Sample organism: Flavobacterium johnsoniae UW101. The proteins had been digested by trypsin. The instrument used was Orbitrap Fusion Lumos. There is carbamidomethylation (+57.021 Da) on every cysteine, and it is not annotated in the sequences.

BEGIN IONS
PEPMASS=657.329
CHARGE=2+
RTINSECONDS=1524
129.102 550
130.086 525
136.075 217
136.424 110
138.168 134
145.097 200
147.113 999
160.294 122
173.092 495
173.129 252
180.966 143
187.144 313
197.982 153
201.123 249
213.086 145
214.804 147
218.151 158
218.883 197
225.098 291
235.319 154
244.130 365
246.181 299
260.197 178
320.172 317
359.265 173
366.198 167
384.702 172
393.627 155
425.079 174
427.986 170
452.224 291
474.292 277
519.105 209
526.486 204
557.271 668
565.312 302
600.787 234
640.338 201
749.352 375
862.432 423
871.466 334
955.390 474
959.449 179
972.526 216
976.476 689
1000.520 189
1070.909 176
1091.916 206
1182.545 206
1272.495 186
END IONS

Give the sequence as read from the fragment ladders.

At charge 2+, a precursor m/z of 657.329 gives a neutral mass of 1312.643 Da.

y series, reading in from the C-terminus, initial value water plus a proton (19.018):
y1 147.113: +128.095 = K
y2 246.181: +99.068 = V
y3 359.265: +113.084 = L/I
y4 474.292: +115.027 = D
y6 749.352: +275.060 = a gap, perhaps C(+57.02) + D
y7 862.432: +113.080 = L/I
y8 976.476: +114.044 = N
From the last y ion to the whole peptide (MH+): 337.17 = residues not identified by this step

The b series is read from the N-terminus and starts from a proton (1.007):
b2 201.123: +200.116 = a gap, perhaps L/I + S, or T + V
b4 452.224: +251.101 = a gap, perhaps H + N
b5 565.312: +113.088 = L/I
b ion 955.390: +390.078 = residues not identified by this step
From the final b ion to the whole peptide (MH+ minus water): 340.25 = residues not identified by this step

The complement of y 976.476 lies 137.06 from b 201.123: H

Partial sequence: <gap 200.116>HNL<gap 275.060>DLVK. I and L are not distinguished.

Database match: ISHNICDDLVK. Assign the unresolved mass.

IS weighs 200.116, for the gap of 200.116.
C[Carbamidomethyl]D weighs 275.058, for the gap of 275.060.
Whole peptide: calculated 1312.645 Da, measured 1312.643.

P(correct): 99%
Fragment matches:
mz,ion
129.102,y1-H2O
130.086,y1-NH3
147.113,y1
173.129,a2
201.123,b2
225.098,int SH
246.181,y2
320.172,b3-H2O
359.265,y3
452.224,b4
474.292,y4
557.271,y9(2+)
565.312,b5
600.787,y10(2+)
749.352,y6
862.432,y7
955.390,b8
959.449,y8-NH3
976.476,y8